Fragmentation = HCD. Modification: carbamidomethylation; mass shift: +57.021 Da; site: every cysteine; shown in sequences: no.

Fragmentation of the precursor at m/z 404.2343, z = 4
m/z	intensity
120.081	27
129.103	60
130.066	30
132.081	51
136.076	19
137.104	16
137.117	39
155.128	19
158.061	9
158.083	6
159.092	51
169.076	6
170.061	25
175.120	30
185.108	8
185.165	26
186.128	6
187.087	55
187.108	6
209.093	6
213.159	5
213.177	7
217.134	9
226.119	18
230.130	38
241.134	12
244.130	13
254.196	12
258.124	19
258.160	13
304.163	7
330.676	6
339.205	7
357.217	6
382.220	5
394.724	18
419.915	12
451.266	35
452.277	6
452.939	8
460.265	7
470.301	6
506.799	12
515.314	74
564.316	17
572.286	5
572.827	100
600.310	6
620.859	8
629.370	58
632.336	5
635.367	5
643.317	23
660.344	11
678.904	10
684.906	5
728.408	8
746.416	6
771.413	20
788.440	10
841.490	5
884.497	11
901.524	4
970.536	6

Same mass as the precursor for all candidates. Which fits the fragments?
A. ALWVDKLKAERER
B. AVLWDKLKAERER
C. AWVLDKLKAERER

C = AWVLDKLKAERER. Match counts for b and y ions: 12 for A, 12 for B and 17 for C.

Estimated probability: 99%
Marked peaks:
175.120 y1
304.163 y2
460.265 y3
660.344 y5
330.676 y5++
788.440 y6
394.724 y6++
901.524 y7
451.266 y7++
515.314 y8++
572.827 y9++
382.220 y9+++
629.370 y10++
419.915 y10+++
678.904 y11++
452.939 y11+++
258.124 b2
572.286 y4-NH3
643.317 y5-NH3
771.413 y6-NH3
884.497 y7-NH3
506.799 y8-NH3++
564.316 y9-NH3++
620.859 y10-NH3++
230.130 a2
185.165 int VL-CO
213.159 int VL
244.130 int DK
357.217 int LDK
470.301 int LDKL
159.092 imm(W)